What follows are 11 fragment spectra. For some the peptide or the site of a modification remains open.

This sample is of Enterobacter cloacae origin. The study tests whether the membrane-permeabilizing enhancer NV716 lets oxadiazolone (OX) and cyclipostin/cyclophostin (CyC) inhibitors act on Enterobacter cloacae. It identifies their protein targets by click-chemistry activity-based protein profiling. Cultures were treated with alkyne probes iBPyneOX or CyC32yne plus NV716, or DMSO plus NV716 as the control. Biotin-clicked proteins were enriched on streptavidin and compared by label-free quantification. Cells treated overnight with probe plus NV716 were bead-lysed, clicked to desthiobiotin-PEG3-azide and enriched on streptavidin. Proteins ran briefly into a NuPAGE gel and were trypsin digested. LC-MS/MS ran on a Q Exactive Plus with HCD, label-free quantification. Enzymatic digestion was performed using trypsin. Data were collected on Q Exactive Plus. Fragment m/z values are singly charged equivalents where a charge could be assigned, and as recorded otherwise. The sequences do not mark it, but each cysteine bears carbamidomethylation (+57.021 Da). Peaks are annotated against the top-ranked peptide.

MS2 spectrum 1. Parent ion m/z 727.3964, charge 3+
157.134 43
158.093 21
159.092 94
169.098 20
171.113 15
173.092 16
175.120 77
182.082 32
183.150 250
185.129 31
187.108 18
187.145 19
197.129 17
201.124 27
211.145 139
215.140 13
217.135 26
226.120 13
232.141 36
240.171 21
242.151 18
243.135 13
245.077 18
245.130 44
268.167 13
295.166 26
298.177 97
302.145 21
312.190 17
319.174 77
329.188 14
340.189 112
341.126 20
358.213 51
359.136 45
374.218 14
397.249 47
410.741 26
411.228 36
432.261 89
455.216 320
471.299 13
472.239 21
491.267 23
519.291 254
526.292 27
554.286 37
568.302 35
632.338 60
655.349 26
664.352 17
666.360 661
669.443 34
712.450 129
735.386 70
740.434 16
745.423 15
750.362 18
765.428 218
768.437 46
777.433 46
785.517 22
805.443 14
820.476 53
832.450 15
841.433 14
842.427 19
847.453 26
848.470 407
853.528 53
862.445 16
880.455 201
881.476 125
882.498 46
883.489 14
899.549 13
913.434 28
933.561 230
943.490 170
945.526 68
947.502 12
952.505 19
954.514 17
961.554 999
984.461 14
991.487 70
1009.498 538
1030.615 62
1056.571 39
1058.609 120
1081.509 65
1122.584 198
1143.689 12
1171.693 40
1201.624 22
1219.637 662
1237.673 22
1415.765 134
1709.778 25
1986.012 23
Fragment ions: none made
Best hit: no reliable match

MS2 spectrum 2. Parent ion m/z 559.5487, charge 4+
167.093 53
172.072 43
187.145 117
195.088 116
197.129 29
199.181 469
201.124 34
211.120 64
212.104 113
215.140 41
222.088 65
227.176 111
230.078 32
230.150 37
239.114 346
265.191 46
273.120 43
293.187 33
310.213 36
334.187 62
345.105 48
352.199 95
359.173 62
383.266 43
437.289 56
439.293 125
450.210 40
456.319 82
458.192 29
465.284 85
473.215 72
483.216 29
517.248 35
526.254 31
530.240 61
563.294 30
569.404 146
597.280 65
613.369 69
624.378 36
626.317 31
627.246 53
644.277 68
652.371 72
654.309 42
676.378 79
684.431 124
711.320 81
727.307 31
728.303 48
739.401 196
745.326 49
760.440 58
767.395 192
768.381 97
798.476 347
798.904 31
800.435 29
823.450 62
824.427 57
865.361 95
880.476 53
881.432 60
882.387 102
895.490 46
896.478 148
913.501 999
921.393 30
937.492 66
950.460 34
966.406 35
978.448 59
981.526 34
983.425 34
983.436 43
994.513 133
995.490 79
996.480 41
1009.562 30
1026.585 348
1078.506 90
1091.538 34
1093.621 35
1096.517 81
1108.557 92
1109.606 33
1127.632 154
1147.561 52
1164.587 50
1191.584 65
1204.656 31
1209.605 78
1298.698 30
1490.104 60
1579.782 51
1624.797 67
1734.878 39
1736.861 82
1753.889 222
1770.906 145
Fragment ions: none made
Best hit: none found

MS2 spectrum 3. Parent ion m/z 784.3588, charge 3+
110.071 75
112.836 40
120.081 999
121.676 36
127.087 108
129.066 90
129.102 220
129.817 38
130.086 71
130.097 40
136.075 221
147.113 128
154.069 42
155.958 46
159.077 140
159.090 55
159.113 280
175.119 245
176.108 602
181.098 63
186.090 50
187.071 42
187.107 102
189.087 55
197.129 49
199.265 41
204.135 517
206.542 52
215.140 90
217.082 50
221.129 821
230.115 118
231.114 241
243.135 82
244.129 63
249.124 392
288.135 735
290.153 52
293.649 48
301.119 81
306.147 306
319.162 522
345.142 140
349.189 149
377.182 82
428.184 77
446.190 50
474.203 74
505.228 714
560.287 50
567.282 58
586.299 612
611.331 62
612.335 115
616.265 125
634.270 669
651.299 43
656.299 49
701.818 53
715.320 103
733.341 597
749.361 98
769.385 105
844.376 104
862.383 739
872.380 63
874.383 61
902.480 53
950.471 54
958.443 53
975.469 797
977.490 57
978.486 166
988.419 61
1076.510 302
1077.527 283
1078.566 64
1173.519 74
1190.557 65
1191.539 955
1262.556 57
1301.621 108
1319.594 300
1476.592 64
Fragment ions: none made
Best hit: no reliable match

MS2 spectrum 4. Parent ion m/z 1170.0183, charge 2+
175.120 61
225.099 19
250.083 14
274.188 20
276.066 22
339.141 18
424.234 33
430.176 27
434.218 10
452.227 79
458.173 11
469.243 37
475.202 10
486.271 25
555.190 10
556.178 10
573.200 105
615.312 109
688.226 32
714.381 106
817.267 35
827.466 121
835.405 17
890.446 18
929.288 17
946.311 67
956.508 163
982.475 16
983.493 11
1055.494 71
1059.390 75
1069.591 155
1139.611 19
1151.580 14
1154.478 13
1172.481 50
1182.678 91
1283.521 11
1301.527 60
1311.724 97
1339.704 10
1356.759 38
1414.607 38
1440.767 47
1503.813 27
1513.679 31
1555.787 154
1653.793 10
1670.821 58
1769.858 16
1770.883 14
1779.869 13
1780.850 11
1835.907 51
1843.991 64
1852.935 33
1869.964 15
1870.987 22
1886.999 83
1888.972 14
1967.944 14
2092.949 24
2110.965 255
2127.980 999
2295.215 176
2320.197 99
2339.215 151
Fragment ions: none made
Best hit: no confident match

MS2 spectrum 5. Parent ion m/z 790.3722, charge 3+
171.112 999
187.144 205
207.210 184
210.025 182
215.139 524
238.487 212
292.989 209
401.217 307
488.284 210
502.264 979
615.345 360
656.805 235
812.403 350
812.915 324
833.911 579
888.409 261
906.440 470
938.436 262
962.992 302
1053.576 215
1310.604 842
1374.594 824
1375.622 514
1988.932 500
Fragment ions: none made
Best hit: none found

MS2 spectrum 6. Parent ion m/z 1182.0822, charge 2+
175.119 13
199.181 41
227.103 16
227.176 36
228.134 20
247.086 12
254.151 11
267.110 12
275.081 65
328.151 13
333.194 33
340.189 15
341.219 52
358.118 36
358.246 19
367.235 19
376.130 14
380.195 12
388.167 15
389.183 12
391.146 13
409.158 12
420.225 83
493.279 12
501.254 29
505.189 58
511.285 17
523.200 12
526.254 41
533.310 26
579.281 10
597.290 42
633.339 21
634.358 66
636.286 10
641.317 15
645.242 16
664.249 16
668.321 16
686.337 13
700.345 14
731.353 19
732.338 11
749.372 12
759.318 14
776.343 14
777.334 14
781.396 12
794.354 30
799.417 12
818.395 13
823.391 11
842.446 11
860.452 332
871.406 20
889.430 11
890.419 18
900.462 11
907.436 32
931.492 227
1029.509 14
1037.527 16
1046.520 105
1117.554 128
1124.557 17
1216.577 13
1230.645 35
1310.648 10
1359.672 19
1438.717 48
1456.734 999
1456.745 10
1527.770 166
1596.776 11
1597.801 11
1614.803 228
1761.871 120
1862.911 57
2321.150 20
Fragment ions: {"199.181": "a2", "227.103": "internal-PE", "227.176": "b2", "228.134": "internal-IN", "247.086": "internal-NC-CO", "275.081": "internal-NC", "328.151": "internal-PET", "333.194": "y2", "340.189": "internal-PEL", "341.219": "b3", "358.118": "internal-NCT-H2O", "376.130": "internal-NCT", "388.167": "internal-INC", "391.146": "internal-CTF-H2O", "409.158": "internal-CTF", "420.225": "y3", "501.254": "b4", "523.200": "internal-NCTF", "526.254": "internal-PELAD", "533.310": "y4", "597.290": "internal-PELADA", "634.358": "y5", "731.353": "b6-H2O", "732.338": "b6-NH3", "749.372": "b6", "818.395": "b7-H2O", "842.446": "y7-H2O", "860.452": "y7", "889.430": "b8-H2O", "890.419": "b8-NH3", "907.436": "b8", "931.492": "y8", "1046.520": "y9", "1117.554": "y10", "1230.645": "y11", "1359.672": "y12", "1438.717": "y13-H2O", "1456.734": "y13", "1527.770": "y14", "1614.803": "y15", "1761.871": "y16", "1862.911": "y17"}
Best hit: LINCTFSAPELADAPETLSWK
Estimated probability: 99%
Alternative assignments: none
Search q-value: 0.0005

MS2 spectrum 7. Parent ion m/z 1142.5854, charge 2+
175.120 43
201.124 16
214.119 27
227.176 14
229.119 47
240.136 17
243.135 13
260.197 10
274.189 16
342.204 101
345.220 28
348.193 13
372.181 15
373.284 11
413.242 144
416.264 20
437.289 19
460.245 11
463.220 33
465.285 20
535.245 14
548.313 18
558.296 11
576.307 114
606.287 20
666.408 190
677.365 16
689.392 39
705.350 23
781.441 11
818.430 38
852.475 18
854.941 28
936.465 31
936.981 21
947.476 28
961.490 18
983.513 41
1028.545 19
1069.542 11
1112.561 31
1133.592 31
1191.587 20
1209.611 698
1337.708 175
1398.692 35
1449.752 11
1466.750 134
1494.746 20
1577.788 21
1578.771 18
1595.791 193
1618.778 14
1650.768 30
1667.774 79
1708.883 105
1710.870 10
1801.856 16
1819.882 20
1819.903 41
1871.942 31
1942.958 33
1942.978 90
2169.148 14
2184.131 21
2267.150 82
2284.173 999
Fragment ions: {"175.120": "y1", "201.124": "a2", "227.176": "internal-LI", "229.119": "b2", "243.135": "internal-LE", "274.189": "y2", "342.204": "b3", "348.193": "internal-IAY", "372.181": "internal-LEE", "413.242": "b4", "416.264": "y4", "535.245": "internal-YLEE", "548.313": "a5", "558.296": "b5-H2O", "576.307": "b5", "666.408": "y6", "689.392": "b6", "781.441": "y7", "818.430": "b7", "852.475": "y8", "854.941": "y15++", "947.476": "b8", "983.513": "y9", "1028.545": "y18++", "1112.561": "y10", "1133.592": "precursor-H2O++", "1209.611": "y11", "1337.708": "y12", "1466.750": "y13", "1577.788": "y14-H2O", "1578.771": "y14-NH3", "1595.791": "y14", "1618.778": "b14", "1708.883": "y15", "1871.942": "y16", "1942.978": "y17", "2169.148": "y19", "2284.173": "precursor"}
Best hit: DLIAYLEEKPEMADHLAAVR
Estimated probability: 99%
Alternative assignments: none
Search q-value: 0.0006

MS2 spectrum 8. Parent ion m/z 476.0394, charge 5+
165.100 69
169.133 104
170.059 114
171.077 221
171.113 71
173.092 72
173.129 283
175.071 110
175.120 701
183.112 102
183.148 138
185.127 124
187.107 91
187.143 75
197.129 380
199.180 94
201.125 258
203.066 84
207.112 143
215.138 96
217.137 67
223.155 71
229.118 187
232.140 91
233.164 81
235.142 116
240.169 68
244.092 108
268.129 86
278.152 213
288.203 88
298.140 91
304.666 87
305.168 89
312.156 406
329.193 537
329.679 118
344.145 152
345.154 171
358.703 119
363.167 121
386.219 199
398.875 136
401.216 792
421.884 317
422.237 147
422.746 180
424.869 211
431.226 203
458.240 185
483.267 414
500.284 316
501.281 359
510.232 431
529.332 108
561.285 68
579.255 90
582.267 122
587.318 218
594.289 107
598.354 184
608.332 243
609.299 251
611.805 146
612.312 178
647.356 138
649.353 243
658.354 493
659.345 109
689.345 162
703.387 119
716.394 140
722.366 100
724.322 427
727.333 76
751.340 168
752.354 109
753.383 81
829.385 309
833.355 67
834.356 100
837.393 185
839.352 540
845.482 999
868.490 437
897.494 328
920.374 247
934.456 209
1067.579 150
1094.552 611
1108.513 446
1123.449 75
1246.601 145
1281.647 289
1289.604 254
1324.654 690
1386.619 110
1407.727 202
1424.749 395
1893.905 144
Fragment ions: {"165.100": "y3++", "175.120": "y1", "232.140": "y2", "298.140": "y6-NH3++", "329.193": "y3", "386.219": "y4", "483.267": "y5", "529.332": "b5", "594.289": "y6-H2O", "612.312": "y6", "727.333": "y7", "837.393": "y8-H2O", "1386.619": "y12", "1893.905": "b16"}
Best hit: KVLSTLANYHEQHQDEPGPGR
Estimated probability: 90%
Alternative assignments: none
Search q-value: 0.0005

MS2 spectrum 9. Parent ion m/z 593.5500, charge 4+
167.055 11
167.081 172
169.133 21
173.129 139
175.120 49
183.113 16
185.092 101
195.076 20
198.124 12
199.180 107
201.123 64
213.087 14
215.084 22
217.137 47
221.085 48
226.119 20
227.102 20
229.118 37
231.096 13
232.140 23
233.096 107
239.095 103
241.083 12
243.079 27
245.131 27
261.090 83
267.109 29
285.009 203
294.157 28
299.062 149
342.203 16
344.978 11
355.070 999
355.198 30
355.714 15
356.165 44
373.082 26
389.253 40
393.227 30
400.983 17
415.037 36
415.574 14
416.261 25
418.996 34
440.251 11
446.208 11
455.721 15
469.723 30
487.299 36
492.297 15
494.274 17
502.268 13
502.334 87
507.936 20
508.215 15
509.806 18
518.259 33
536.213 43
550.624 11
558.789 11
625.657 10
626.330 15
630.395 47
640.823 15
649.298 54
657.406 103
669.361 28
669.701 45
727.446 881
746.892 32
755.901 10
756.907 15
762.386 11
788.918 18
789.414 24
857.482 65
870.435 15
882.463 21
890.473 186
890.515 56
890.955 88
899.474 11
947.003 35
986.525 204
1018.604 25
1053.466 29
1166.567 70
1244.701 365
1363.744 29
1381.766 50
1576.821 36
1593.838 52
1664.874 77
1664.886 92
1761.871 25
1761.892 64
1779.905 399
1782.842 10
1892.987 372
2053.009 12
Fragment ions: {"175.120": "y1", "217.137": "a2", "245.131": "b2", "509.806": "y9++", "788.918": "y14-NH3++", "789.414": "y14-NH3++ isotope", "947.003": "y17++", "1018.604": "y9", "1576.821": "y14-NH3", "1593.838": "y14", "1761.871": "y16-H2O", "1779.905": "y16", "1892.987": "y17"}
Best hit: IMYALADEQTGCRFSVALGLR
Estimated probability: 80%
Alternative assignments: another sequence or form (confidence 20%)

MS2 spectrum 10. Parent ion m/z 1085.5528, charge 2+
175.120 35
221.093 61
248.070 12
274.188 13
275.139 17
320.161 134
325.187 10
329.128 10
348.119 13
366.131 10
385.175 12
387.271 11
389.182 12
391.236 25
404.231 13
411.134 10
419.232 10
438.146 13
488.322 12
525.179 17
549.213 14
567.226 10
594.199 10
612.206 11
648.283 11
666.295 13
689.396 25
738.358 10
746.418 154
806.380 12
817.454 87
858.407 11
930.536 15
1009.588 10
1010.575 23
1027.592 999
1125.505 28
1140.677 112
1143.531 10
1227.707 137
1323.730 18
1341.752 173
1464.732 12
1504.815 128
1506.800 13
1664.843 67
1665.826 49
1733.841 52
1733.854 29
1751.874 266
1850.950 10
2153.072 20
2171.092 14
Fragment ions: {"175.120": "y1", "221.093": "b2", "248.070": "internal-SC", "274.188": "y2", "320.161": "b3", "387.271": "y3", "391.236": "a4", "411.134": "internal-SCY", "419.232": "b4", "438.146": "internal-CYN", "488.322": "y4", "525.179": "internal-SCYN", "648.283": "b6-H2O", "666.295": "b6", "689.396": "y7", "746.418": "y8", "817.454": "y9", "930.536": "y10", "1009.588": "y11-H2O", "1010.575": "y11-NH3", "1027.592": "y11", "1125.505": "b10-H2O", "1140.677": "y12", "1227.707": "y13", "1323.730": "y14-H2O", "1341.752": "y14", "1504.815": "y15", "1664.843": "y16", "1733.854": "y17-H2O", "1751.874": "y17", "1850.950": "y18"}
Best hit: YGVVSCYNSLPLAGGGSTLVR
Estimated probability: 99%
Alternative assignments: none
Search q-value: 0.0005

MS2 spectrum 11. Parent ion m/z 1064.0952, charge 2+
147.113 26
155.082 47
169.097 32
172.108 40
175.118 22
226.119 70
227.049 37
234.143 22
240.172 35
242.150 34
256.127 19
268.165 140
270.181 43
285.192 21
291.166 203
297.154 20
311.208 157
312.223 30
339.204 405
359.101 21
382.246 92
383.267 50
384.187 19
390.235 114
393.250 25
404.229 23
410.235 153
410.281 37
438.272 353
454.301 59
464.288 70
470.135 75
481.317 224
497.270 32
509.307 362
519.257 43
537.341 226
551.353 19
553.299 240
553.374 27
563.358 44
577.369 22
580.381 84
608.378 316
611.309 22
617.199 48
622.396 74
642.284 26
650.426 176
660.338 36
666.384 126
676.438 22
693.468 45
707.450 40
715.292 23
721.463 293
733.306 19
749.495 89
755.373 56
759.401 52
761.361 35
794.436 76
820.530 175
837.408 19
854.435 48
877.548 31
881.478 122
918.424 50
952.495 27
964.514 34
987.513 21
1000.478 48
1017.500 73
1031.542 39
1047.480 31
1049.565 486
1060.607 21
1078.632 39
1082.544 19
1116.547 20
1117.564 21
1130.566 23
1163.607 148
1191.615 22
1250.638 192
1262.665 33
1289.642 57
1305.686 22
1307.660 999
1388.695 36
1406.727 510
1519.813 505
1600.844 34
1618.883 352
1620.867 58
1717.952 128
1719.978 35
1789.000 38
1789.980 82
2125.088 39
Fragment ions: {"147.113": "y1", "155.082": "internal-PG", "169.097": "b2", "226.119": "b3", "234.143": "y2", "242.150": "internal-QI", "268.165": "internal-PGL", "270.181": "internal-AVV", "291.166": "y3", "311.208": "a4", "339.204": "b4", "383.267": "internal-LAVV", "384.187": "internal-PASQ", "390.235": "y4", "438.272": "internal-PGLAV", "481.317": "a6", "497.270": "internal-PASQI", "509.307": "b6", "537.341": "internal-PGLAVV", "553.299": "y5", "580.381": "a7", "608.378": "b7", "660.338": "internal-PASQIY", "666.384": "y6", "693.468": "a8", "721.463": "b8", "794.436": "y7", "820.530": "b9", "877.548": "b10", "881.478": "y8", "1049.565": "y10", "1060.607": "b12-H2O", "1078.632": "b12", "1163.607": "y11", "1250.638": "y12", "1289.642": "y13-H2O", "1307.660": "y13", "1406.727": "y14", "1519.813": "y15", "1618.883": "y16", "1717.952": "y17", "1789.000": "y18"}
Best hit: APGLAVVLVGSNPASQIYVGSK
Estimated probability: 99%
Alternative assignments: none
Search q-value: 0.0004